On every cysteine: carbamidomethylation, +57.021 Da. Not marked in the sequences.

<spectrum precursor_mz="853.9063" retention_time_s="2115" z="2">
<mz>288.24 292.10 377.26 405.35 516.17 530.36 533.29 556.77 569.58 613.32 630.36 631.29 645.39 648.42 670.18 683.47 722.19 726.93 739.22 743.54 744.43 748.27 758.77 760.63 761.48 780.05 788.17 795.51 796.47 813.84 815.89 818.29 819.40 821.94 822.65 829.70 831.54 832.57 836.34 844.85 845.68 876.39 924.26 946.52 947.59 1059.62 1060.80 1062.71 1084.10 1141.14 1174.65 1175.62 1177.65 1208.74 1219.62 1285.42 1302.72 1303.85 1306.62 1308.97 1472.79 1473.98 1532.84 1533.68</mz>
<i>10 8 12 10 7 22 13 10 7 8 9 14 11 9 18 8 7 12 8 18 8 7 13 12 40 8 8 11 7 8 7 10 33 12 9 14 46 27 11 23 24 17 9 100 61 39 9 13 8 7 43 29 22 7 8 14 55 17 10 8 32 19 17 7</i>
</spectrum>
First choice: SM[+15.9949]GLQDIDWDEIIR
Estimated confidence: secure
PTMs: oxidation on M2; Formula: C73H115N19O26S; Theoretical neutral mass: 1705.7981 Da; Mass error: -0.1 ppm; Bond coverage: 12 of 13; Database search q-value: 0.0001; Residues whose order the peaks leave open: S1-M2
Ions assigned: {"288.24": "y2", "530.36": "y4", "645.39": "y5", "831.54": "y6", "946.52": "y7", "1059.62": "y8", "1174.65": "y9", "1302.72": "y10", "1472.79": "y12", "292.10": "b3", "405.35": "b4", "533.29": "b5", "648.42": "b6", "761.48": "b7", "876.39": "b8", "1177.65": "b10", "1306.62": "b11", "1532.84": "b13", "516.17": "b5-17", "630.36": "b6-18", "631.29": "b6-17", "377.26": "a4", "844.85": "parent-18^2", "832.57": "y6+i", "947.59": "y7+i", "1060.80": "y8+i", "1175.62": "y9+i", "1303.85": "y10+i", "1473.98": "y12+i", "1533.68": "b13+i"}

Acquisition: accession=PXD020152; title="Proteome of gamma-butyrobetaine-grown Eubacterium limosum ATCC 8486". Sample organism: Eubacterium limosum. Experimental condition: strain: ATCC 8486; genome: CP019962.1; material: cells; treatment: gamma-butyrobetaine as growth substrate; dose: 50 mM; medium: defined anaerobic low salt medium. The proteins underwent trypsin digestion. The experiment used Orbitrap Fusion as its mass spectrometer. Fragment m/z values are accurate only to about 0.5.